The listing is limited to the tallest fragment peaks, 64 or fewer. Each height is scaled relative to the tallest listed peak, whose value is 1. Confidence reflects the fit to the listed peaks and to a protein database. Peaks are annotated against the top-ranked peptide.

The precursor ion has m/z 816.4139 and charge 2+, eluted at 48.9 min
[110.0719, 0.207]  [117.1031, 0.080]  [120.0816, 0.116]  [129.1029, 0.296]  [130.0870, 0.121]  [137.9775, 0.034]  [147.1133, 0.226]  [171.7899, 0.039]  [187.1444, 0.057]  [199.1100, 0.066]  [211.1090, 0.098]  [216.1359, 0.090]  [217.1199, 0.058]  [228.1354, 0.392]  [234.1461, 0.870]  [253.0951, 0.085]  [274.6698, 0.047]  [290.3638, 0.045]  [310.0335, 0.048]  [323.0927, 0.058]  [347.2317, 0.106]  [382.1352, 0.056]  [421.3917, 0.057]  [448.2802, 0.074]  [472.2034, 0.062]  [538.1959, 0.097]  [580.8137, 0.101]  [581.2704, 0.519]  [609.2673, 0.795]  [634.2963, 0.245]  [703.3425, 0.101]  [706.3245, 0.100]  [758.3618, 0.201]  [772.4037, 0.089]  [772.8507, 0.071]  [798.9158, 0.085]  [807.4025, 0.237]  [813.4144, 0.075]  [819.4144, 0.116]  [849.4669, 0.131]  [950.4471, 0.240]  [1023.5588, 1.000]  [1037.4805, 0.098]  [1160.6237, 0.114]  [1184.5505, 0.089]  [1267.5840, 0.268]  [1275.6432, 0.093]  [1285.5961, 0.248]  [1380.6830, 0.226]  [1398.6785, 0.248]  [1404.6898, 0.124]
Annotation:
147.1133: y1
234.1461: y2
347.2317: y3
448.2802: y4
813.4144: y7
1023.5588: y9
1160.6237: y10
580.8137: y10(2+)
1275.6432: y11
1404.6898: y12
228.1354: b2
472.2034: b4
609.2673: b5
706.3245: b6
819.4144: b7
950.4471: b8
1037.4805: b9
1184.5505: b10
1285.5961: b11
1398.6785: b12
129.1029: y1-H2O
130.0870: y1-NH3
216.1359: y2-H2O
217.1199: y2-NH3
758.3618: y13-NH3(2+)
211.1090: b2-NH3
1267.5840: b11-H2O
634.2963: b11-H2O(2+)
1380.6830: b12-H2O
581.2704: a5
807.4025: precursor-H2O(2+)
253.0951: int(DH)
382.1352: int(EDH)
110.0719: immonium H
120.0816: immonium F
Best hit: VQEDHPIMSFTISK
Confidence: 99%
Mods: none | Explained intensity: 88% | Cleavages seen: 12 of 13 | Neutral mass: 1630.813 Da

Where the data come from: The sample material stems from Homo sapiens. Fragmentation | HCD.